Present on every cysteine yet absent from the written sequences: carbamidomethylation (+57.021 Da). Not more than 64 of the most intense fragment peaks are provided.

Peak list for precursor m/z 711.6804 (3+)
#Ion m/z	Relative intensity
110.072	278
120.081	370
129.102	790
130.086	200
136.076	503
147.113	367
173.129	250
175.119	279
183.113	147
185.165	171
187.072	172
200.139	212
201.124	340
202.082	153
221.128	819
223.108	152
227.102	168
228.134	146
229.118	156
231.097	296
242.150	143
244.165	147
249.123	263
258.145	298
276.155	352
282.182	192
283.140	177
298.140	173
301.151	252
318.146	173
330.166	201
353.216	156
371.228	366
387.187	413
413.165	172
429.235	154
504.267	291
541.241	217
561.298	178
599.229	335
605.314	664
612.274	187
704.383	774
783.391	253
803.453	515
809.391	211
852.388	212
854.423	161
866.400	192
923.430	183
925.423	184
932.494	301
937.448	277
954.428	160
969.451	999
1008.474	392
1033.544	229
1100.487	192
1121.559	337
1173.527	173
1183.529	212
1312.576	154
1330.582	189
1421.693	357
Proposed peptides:
1. KLEPEADADMTEVVTVEEK (prob. 99%)
Formula: C90H149N21O36S
Theoretical neutral mass: 2132.0195 Da
Mass error: -0.1 ppm
Explained intensity: 58%
Bond coverage: 12 of 18
Neutral mass: 2132.019 Da
Order not fixed by the main ion series: K1-E3, P4-D7, V16-E17
Fragment ions:
129.102 → y1-H2O+
130.086 → y1-NH3+
147.113 → y1+
173.129 → internal VT-CO
183.113 → internal VT-H2O
187.072 → internal AD
201.124 → internal VT
227.102 → internal EP
229.118 → internal EV
231.097 → internal TE
258.145 → y2-H2O+
276.155 → y2+
298.140 → internal PEA
330.166 → internal TEV
353.216 → b3-H2O+
371.228 → b3+
387.187 → y3-H2O+
413.165 → internal PEAD
429.235 → internal TEVV
504.267 → y4+
599.229 → internal PEADAD
605.314 → y5+
704.383 → y6+
783.391 → b7+
803.453 → y7+
854.423 → b8+
932.494 → y8+
969.451 → b9+
1033.544 → y9+
1100.487 → b10+
1183.529 → b11-H2O+
1312.576 → b12-H2O+
1330.582 → b12+

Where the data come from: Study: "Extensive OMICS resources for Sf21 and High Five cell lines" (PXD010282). Organisms in this study: Spodoptera frugiperda and Trichoplusia ni. Recorded for this sample: strain: Sf21; material: cells; extract: tryptic peptides, high pH reversed-phase prefractionated; method: MaxQuant Andromeda peak list, HCD FTMS. The digest was prepared with trypsin. These are deconvoluted peaks, so an ion of higher charge, the precursor included, can appear at its 1+ m/z.